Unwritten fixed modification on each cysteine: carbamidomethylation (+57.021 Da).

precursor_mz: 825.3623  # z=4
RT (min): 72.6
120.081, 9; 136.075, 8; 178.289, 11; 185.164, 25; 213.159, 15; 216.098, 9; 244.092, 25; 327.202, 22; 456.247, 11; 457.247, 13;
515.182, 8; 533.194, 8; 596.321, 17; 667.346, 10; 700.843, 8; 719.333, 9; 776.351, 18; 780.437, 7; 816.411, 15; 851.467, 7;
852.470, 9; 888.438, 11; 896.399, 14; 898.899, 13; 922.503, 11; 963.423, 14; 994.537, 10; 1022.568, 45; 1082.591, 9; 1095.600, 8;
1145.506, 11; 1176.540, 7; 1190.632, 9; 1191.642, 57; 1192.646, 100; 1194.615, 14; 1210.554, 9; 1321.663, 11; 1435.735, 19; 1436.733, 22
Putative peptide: RQHPPADSSVTMEDMNEYSNIEEFAEGSK
Probability correct: 0.60
Other candidates: none of these (prob. 0.40)
Measured neutral mass: 3297.420 Da
Annotation: 776.351 -> b(14)^2, 963.423 -> b(17)^2, 896.399 -> y(8), 898.899 -> b(16)^2, 1145.506 -> b(20)^2, 1210.554 -> y(11), 120.081 -> imm. F, 136.075 -> imm. Y

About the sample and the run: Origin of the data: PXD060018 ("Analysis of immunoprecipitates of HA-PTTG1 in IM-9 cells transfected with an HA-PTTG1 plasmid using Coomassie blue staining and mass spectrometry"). The biological material was derived from Homo sapiens. Conditions of this sample: strain: IM-9; material: cells; genotype: overexpression of HA-PTTG1; treatment: anti-HA immunoprecipitation (bait HA-PTTG1); extract: anti-HA agarose immunoprecipitate, SDS-PAGE gel bands. Digested with trypsin. Instrument: LTQ Orbitrap, HCD.